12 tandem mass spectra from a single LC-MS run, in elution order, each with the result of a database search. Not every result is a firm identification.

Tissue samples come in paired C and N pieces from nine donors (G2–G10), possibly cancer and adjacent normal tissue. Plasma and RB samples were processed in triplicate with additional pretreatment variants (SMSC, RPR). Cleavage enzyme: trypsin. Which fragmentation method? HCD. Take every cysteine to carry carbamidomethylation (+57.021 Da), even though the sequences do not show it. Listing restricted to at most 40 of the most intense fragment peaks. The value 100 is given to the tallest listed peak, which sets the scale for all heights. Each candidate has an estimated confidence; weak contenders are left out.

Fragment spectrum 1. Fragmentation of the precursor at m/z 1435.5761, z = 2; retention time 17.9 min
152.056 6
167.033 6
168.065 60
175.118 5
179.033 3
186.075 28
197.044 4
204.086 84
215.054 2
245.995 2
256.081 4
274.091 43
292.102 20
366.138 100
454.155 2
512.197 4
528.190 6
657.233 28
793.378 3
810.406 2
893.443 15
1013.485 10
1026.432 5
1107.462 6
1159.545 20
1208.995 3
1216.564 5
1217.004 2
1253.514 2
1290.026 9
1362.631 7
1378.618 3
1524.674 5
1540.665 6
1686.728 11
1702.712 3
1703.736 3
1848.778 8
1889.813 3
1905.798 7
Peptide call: unidentified

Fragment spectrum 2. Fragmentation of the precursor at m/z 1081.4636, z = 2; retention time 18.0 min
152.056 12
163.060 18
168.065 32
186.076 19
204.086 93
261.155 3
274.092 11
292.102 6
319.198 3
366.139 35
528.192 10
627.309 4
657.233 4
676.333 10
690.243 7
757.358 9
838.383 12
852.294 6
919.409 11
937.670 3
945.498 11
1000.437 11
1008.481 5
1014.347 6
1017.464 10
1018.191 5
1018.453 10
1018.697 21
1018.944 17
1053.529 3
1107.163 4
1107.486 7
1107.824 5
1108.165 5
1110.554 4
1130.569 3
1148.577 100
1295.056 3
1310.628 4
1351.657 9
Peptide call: no confident match

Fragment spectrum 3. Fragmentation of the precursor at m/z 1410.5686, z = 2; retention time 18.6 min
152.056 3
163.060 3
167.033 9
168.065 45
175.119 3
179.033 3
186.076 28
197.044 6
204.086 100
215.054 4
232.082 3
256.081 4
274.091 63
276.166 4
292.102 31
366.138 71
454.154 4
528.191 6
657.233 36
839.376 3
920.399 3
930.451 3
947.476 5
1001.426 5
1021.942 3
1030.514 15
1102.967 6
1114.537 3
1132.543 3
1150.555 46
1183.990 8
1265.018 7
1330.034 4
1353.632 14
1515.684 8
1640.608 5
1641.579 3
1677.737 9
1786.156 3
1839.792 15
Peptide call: SELVN[Glycan:HexNAc3Hex6NeuAc1]ETR
Confidence: highly likely, 90%
Not ruled out: none
Modified residues: an N-glycan of composition HexNAc3Hex6NeuAc1 on N5 | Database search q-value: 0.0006
Ion assignments: 175.119 is y1 | 276.166 is y2 | 168.065 is HexNAc-2H2O | 186.076 is HexNAc-H2O | 204.086 is HexNAc | 274.091 is NeuAc-H2O | 292.102 is NeuAc | 366.138 is HexHexNAc | 528.191 is Hex2HexNAc | 657.233 is HexHexNAcNeuAc | 839.376 is Y4^2+ | 920.399 is Y5^2+ | 947.476 is Y0 | 1150.555 is Y1 | 1353.632 is Y2 | 1515.684 is Y3 | 1677.737 is Y4 | 1839.792 is Y5

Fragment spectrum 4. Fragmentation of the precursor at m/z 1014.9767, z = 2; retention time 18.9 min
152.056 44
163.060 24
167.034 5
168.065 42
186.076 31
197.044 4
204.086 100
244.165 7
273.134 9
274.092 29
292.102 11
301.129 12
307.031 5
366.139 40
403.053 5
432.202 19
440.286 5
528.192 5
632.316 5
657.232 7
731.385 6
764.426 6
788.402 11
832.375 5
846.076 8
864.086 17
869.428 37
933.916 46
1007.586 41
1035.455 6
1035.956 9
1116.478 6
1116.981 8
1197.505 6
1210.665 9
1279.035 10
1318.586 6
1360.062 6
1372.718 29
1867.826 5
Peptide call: unidentified

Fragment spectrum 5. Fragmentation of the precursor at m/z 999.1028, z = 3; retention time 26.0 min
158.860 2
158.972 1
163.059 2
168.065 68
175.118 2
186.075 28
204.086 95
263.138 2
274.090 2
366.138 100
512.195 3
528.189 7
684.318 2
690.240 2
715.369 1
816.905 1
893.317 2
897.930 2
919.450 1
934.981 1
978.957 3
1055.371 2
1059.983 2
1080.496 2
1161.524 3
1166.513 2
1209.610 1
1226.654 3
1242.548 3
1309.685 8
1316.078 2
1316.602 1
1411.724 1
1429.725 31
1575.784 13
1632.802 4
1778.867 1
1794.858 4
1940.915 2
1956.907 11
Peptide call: VYVYALN[Glycan:HexNAc4Hex5Fuc1]QTR
Confidence: highly likely, 90%
Not ruled out: none
Modified residues: an N-glycan of composition HexNAc4Hex5Fuc1 on N7 | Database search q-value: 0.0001
Ion assignments: 175.118 is y1 | 263.138 is b2 | 168.065 is HexNAc-2H2O | 186.075 is HexNAc-H2O | 204.086 is HexNAc | 366.138 is HexHexNAc | 512.195 is HexHexNAcFuc | 528.189 is Hex2HexNAc | 715.369 is Y1^2+ | 816.905 is Y2^2+ | 897.930 is Y3^2+ | 978.957 is Y4^2+ | 1059.983 is Y5^2+ | 1226.654 is Y0 | 1429.725 is Y1 | 1575.784 is Y1+Fuc | 1632.802 is Y2 | 1778.867 is Y2+Fuc | 1794.858 is Y3 | 1956.907 is Y4

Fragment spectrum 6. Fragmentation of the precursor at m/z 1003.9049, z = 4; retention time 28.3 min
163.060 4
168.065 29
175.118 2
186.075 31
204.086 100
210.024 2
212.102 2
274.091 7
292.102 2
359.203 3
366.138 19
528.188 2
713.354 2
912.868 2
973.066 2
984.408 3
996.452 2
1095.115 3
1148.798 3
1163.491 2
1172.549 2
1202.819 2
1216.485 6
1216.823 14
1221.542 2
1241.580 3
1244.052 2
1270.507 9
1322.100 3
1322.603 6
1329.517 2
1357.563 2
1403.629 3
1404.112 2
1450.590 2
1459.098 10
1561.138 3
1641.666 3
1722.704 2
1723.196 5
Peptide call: unassigned

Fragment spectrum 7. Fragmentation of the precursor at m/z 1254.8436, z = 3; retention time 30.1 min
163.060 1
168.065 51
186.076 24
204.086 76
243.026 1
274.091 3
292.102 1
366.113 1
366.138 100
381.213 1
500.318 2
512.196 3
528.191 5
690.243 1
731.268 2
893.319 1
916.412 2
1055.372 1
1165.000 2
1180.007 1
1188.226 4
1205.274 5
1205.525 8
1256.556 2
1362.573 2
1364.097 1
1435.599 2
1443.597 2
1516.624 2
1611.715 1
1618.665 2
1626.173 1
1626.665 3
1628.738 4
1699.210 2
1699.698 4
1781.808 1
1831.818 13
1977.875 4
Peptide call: no peptide assigned

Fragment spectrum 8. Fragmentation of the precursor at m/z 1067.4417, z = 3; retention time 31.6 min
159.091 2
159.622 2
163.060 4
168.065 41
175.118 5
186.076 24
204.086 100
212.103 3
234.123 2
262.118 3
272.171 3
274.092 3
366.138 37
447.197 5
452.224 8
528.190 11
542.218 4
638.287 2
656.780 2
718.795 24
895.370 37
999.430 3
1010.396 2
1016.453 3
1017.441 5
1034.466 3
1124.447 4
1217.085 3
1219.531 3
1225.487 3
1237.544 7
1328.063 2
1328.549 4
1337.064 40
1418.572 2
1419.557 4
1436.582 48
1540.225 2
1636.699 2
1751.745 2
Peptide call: unknown

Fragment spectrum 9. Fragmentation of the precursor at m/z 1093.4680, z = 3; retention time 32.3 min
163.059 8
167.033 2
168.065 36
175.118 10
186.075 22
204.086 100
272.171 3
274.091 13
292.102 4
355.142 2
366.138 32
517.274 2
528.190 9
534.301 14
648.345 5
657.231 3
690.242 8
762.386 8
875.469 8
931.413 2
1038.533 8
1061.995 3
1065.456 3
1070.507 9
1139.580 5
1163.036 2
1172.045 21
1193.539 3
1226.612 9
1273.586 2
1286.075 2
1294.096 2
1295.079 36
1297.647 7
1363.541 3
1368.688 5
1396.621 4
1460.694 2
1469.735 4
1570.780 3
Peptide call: MDPPCTNTTAASTYLNNPYVR carrying about 892 Da of N-glycan of unsettled composition
Confidence: highly likely, 90%
Not ruled out: none
Ion assignments: 175.118 is y1 | 534.301 is y4 | 648.345 is y5 | 762.386 is y6 | 875.469 is y7 | 1038.533 is y8 | 1139.580 is y9 | 1226.612 is y10 | 1297.647 is y11 | 1368.688 is y12 | 1469.735 is y13 | 1570.780 is y14 | 1070.507 is y19^2+ | 517.274 is y4-17 | 1061.995 is y19-17^2+ | 168.065 is HexNAc-2H2O | 186.075 is HexNAc-H2O | 204.086 is HexNAc | 366.138 is HexHexNAc | 528.190 is Hex2HexNAc | 931.413 is Y2^3+ | 1193.539 is Y0^2+ | 1295.079 is Y1^2+ | 1396.621 is Y2^2+ | 355.142 is internal-PPC

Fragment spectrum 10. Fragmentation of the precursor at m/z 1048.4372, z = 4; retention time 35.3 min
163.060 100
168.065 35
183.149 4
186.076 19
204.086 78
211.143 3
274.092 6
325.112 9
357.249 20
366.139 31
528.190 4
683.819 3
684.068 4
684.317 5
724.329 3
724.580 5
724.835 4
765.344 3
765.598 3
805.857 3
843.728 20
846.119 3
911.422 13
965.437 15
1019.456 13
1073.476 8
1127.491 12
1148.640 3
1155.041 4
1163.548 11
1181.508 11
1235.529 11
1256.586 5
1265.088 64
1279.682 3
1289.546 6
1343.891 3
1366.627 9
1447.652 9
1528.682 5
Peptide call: unidentified

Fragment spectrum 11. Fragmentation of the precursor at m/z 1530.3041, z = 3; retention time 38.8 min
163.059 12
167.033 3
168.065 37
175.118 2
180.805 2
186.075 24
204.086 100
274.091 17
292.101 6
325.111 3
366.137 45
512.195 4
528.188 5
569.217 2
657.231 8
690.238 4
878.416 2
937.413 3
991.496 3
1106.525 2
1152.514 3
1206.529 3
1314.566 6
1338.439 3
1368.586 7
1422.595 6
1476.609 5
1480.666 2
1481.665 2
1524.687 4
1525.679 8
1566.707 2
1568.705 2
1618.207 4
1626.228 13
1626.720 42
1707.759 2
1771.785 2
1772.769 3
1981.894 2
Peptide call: MKFDGLWIDMNEPSSFVNGTTTNQCR, glycosylated (about 1541 Da of glycan, composition uncertain)
Confidence: highly likely, 90%
Not ruled out: none
Ion assignments: 175.118 is y1 | 937.413 is y8 | 1568.705 is y14 | 878.416 is b7 | 991.496 is b8 | 1106.525 is b9 | 1480.666 is b12 | 168.065 is HexNAc-2H2O | 186.075 is HexNAc-H2O | 204.086 is HexNAc | 366.137 is HexHexNAc | 528.188 is Hex2HexNAc | 1524.687 is Y0^2+ | 1626.228 is Y1^2+ | 1481.665 is b12 isotope | 1626.720 is Y1^2+ isotope

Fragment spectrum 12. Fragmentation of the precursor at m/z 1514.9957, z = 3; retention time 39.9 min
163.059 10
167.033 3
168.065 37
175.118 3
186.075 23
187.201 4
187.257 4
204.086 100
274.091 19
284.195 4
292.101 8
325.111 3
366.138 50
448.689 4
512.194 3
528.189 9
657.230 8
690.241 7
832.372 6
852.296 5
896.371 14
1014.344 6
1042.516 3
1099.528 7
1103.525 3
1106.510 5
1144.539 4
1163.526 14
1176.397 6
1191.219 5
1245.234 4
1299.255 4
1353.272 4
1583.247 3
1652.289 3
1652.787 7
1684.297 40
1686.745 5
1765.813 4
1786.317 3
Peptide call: no peptide assigned